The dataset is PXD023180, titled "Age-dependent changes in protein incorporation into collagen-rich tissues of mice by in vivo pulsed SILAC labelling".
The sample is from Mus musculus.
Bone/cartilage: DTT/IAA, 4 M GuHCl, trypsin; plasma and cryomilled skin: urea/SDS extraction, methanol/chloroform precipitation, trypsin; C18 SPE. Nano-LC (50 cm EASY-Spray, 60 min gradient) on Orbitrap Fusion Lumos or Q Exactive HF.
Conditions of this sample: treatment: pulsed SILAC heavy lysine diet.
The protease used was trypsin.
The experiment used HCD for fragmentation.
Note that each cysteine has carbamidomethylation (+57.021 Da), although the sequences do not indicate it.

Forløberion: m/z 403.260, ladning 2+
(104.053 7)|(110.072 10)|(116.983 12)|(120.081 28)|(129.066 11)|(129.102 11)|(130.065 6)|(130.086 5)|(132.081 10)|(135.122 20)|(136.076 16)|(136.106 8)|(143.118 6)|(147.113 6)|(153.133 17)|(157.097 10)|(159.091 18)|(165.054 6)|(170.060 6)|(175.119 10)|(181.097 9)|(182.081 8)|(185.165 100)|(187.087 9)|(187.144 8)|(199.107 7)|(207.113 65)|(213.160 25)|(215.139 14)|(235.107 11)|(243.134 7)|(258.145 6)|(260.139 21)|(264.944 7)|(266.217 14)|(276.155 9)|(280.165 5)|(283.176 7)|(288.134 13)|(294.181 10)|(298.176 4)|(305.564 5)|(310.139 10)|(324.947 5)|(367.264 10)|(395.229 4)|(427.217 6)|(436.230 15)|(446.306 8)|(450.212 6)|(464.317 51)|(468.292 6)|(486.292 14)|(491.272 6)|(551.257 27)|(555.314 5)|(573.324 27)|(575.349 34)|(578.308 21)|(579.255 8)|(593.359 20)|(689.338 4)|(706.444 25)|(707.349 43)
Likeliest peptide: VLEPTLK(+6.02) (99%)
PTMs: a heavy SILAC label on K7; Calculated mass: 804.5052 Da; Explained intensity: 35%; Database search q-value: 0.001; Protein's organism: Mus musculus; Residues whose order the peaks leave open: none
Identified fragments: 185.165 a2, 464.317 y4, 575.349 y5-H2O, 706.444 y6, 213.160 b2, 593.359 y5, 135.122 y1-H2O, 153.133 y1, 266.217 y2, 367.264 y3, 446.306 y4-H2O, 136.106 y1-NH3